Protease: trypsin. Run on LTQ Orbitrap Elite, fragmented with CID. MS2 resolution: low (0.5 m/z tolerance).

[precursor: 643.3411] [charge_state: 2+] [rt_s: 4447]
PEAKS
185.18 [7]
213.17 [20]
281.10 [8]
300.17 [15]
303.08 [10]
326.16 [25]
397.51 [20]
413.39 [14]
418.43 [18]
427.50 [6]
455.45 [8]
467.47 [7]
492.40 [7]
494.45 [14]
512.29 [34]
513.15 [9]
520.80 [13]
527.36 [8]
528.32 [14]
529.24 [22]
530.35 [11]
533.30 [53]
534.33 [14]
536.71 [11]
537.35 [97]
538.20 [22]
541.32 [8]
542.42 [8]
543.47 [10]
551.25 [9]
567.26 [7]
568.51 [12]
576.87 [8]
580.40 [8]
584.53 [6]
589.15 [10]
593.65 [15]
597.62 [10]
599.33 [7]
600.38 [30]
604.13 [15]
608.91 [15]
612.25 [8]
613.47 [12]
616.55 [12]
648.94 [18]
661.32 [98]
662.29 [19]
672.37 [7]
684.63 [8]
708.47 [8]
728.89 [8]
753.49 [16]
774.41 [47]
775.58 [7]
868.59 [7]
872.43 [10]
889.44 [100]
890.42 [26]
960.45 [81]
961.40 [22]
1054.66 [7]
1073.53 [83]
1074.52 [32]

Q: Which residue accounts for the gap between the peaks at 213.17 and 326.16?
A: The two peaks differ by 112.99; this matches leucine or isoleucine (L/I), residue mass 113.08.

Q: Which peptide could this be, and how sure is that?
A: VILADIQDDAGR (confidence 0.99)

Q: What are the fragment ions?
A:
303.08  y(3)
533.30  y(5)
661.32  y(6)
774.41  y(7)
889.44  y(8)
960.45  y(9)
1073.53  y(10)
537.35  y(10)++
213.17  b(2)
326.16  b(3)
512.29  b(5)
753.49  b(7)
868.59  b(8)
1054.66  b(10)
872.43  y(8)-NH3
185.18  a(2)
513.15  b(5) isotope
534.33  y(5) isotope
662.29  y(6) isotope
775.58  y(7) isotope
890.42  y(8) isotope
961.40  y(9) isotope
1074.52  y(10) isotope

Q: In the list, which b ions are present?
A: b2, b3, b5, b7, b8 and b10.